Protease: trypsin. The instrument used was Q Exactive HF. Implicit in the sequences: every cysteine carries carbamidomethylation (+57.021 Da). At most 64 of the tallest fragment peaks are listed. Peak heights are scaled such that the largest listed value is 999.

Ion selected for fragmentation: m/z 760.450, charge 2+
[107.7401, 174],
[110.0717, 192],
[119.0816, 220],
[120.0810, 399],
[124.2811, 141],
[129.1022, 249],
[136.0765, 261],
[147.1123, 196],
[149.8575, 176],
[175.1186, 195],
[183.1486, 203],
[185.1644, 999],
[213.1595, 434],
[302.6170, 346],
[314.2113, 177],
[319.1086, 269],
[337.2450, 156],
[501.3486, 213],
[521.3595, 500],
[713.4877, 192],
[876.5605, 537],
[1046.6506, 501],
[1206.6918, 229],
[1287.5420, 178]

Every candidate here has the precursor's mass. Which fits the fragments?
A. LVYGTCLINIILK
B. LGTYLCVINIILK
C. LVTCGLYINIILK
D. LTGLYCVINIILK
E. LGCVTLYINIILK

The answer is C, LVTCGLYINIILK. A count of matched b and y ions gives 3 for A, 2 for B, 7 for C, 2 for D and 3 for E.

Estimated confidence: 99%
Ions assigned:
147.1123: y1 +K
713.4877: y6
876.5605: y7 +Y
1046.6506: y9 +GL
1206.6918: y10 +C
213.1595: b2 +LV
314.2113: b3 +T
129.1022: y1-H2O
185.1644: a2
319.1086: int. TCG
136.0765: imm(Y)